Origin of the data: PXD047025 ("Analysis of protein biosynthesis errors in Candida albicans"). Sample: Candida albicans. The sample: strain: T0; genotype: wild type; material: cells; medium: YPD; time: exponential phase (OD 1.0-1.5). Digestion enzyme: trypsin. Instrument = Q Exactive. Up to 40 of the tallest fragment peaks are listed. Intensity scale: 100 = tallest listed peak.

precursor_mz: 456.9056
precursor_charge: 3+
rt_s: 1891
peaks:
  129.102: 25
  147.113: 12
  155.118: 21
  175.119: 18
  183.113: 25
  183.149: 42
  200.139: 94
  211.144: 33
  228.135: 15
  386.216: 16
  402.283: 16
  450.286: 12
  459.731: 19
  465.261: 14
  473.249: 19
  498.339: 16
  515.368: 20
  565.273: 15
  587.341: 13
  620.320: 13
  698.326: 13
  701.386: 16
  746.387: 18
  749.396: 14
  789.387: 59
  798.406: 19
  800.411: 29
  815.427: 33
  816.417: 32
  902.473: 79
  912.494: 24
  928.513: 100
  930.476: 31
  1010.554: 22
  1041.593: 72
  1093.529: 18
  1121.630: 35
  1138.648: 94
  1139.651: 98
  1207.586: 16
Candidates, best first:
- AEVH[+57.0215]ALAFSPNR | 20%
- AE[+57.0215]VHALAFSPNR | 10%
- [+57.0215]-AEVHALAFSPNR | 5%
The peaks do not settle the modification site.
Precursor neutral mass: 1367.695 Da
Peak annotations for the leading candidate:
175.119,y(1)
386.216,y(3)
473.249,y(4)
565.273,b(5)
620.320,y(5)
749.396,b(7)